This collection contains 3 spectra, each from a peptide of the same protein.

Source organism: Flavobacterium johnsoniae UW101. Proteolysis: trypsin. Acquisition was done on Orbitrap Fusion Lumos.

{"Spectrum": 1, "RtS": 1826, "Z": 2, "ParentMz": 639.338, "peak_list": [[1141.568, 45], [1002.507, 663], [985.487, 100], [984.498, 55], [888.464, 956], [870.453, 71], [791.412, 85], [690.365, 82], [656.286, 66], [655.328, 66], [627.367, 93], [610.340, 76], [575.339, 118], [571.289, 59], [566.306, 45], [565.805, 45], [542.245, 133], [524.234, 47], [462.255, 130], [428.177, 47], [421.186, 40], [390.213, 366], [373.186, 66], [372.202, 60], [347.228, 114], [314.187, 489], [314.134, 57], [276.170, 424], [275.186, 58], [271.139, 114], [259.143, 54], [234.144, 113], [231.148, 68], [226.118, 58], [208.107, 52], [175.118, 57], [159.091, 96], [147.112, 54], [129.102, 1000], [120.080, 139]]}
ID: FKNPTDIDLSK
Confidence: 0.99
Identified fragments:
120.080  imm. F
129.102  y1-H2O
147.112  y1
234.144  y2
259.143  b2-NH3
276.170  b2
314.134  internal PTD
347.228  y3
372.202  b3-H2O
373.186  b3-NH3
390.213  b3
428.177  internal NPTD
462.255  y4
542.245  internal PTDID
565.805  y10++
566.306  y10++ isotope
571.289  b5-NH3
575.339  y5
655.328  internal PTDIDL
690.365  y6
791.412  y7
870.453  y8-H2O
888.464  y8
984.498  y9-H2O
985.487  y9-NH3
1002.507  y9

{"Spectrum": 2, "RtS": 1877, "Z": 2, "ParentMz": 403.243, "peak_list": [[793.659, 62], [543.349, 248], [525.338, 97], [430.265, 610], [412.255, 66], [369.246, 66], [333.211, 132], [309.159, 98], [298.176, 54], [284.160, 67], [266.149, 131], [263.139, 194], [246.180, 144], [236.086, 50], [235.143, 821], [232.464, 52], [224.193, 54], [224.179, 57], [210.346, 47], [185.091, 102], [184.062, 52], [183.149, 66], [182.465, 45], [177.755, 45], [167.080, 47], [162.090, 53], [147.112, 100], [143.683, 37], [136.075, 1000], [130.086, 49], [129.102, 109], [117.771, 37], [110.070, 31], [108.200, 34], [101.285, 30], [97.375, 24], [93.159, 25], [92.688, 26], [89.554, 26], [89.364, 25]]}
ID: YVIPSVK
Confidence: 0.99
Identified fragments:
129.102  y1-H2O
130.086  y1-NH3
136.075  imm. Y
147.112  y1
167.080  internal PS-H2O
185.091  internal PS
235.143  a2
246.180  y2
263.139  b2
266.149  internal PSV-H2O
284.160  internal PSV
298.176  internal IPS
333.211  y3
412.255  y4-H2O
430.265  y4
525.338  y5-H2O
543.349  y5

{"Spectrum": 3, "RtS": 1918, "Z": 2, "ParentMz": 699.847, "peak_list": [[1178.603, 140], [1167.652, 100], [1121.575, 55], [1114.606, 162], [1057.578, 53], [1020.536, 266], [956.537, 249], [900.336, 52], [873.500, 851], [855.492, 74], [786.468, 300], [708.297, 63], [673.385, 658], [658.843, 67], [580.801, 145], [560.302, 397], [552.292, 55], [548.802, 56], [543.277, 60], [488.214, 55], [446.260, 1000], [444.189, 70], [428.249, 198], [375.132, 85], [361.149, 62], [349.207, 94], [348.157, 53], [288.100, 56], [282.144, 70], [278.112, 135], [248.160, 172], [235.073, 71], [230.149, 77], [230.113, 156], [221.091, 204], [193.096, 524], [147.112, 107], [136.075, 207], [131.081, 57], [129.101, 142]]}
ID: GYGTM[Oxidation]SILNPTTK
Confidence: 0.99
Identified fragments:
129.101  y1-H2O
136.075  imm. Y
147.112  y1
193.096  a2
221.091  b2
230.149  y2-H2O
235.073  internal M[Oxidation]S
248.160  y2
278.112  b3
348.157  internal M[Oxidation]SI
349.207  y3
361.149  b4-H2O
428.249  y4-H2O
446.260  y4
543.277  y5-NH3
552.292  y10-H2O++
560.302  y5
580.801  y11-H2O++
673.385  y6
708.297  b7-H2O
786.468  y7
855.492  y8-H2O
873.500  y8
956.537  y9-CH4SO
1020.536  y9
1057.578  y10-CH4SO
1114.606  y11-CH4SO
1121.575  y10
1178.603  y11

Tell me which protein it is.
Protein BatD (Fjoh_0718, A5FM10).

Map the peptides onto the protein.
YVIPSVK (95-101), FKNPTDIDLSK (436-446), GYGTMSILNPTTK (481-493).

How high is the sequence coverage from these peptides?
31 out of 543 residues (6%).